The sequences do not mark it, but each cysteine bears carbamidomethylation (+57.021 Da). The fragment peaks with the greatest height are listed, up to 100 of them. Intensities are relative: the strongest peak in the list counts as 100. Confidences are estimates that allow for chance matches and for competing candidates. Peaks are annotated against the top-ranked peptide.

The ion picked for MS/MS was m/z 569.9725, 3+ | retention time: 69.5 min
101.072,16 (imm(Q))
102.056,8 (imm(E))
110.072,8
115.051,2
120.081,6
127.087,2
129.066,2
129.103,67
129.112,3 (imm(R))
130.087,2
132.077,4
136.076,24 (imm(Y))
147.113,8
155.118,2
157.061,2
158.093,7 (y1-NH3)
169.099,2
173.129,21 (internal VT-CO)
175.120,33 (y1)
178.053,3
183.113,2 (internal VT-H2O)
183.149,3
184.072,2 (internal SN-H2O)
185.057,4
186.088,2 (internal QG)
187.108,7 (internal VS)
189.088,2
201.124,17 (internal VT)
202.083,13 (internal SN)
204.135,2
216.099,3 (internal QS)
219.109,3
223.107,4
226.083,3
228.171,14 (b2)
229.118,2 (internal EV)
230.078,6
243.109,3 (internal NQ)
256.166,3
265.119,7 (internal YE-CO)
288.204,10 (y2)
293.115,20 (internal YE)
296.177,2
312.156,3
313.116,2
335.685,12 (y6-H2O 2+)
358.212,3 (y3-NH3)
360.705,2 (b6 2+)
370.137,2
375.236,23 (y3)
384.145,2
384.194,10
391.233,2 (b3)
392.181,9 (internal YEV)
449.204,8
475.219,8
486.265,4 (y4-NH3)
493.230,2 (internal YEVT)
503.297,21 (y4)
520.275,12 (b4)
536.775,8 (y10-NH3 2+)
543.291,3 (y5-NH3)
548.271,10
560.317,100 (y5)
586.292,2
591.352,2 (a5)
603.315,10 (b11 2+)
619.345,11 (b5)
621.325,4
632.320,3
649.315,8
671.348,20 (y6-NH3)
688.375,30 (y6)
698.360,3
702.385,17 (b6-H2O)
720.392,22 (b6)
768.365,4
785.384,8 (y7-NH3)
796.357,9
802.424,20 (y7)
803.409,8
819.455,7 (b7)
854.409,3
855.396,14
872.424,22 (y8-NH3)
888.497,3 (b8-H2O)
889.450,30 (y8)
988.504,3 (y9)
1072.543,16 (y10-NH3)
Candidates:
* VKYEVTVSNQGQSLR [0.98]
Modifications: none | Elemental formula: C73H122N22O25 | Precursor error: +0.3 ppm | Backbone bonds with an ion: 13 of 14 | Protein's organism: Homo sapiens | Measured neutral mass: 1706.896 Da

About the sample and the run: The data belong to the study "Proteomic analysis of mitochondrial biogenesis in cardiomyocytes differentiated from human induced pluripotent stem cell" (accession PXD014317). Species in the dataset: Homo sapiens and Mus musculus. Proteolysis: trypsin. Mass spectrometer used: Q Exactive.